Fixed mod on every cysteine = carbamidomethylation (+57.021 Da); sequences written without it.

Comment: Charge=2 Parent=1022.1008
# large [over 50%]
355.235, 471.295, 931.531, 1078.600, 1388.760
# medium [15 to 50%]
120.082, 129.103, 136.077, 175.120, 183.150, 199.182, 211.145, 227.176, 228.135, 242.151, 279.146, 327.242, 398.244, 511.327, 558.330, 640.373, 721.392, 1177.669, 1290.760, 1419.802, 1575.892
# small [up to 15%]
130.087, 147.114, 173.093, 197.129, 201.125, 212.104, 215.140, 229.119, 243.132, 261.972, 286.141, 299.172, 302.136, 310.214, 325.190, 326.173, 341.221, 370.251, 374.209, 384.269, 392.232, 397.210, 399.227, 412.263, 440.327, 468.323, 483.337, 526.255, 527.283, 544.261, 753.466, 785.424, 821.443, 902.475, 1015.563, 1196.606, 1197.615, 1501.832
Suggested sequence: IIAGIGVEIVFPIYSPNIK
Estimated probability: 99%
Modified residues: none | Elemental formula: C99H159N21O25 | Monoisotopic mass: 2042.1816 Da | Mass error: +2.7 ppm | Cleavages seen: 12 of 18 | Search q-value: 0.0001 | Neutral mass: 2042.187 Da
Ion assignments: y1 (147.114); y4 (471.295); y5 (558.330); y6 (721.392); y8 (931.531); y9 (1078.600); y10 (1177.669); y11 (1290.760); y12 (1419.802); y14 (1575.892); b2 (227.176); b4 (355.235); b5 (468.323); b8 (753.466); y1-H2O (129.103); y1-NH3 (130.087); y13-NH3 (1501.832); a2 (199.182); a4 (327.242); a5 (440.327); int. PI-CO (183.150); int. VE-CO (201.125); int. PI (211.145); int. PN (212.104); int. NI (228.135); int. VE (229.119); int. IAG (242.151); int. GVE (286.141); int. AGIG (299.172); int. PNI (325.190); int. PIY (374.209); int. IGVE (399.227); F immonium (120.082); Y immonium (136.077)

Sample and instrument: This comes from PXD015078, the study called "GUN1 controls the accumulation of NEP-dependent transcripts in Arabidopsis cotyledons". Taxon: Arabidopsis thaliana. The sample: strain: Col-0; genotype: wild type; material: seedlings (cotyledons); treatment: none (no lincomycin); time: 6 days after sowing; extract: soluble protein fraction. Cleavage enzyme: trypsin. Spectrometer: Q Exactive.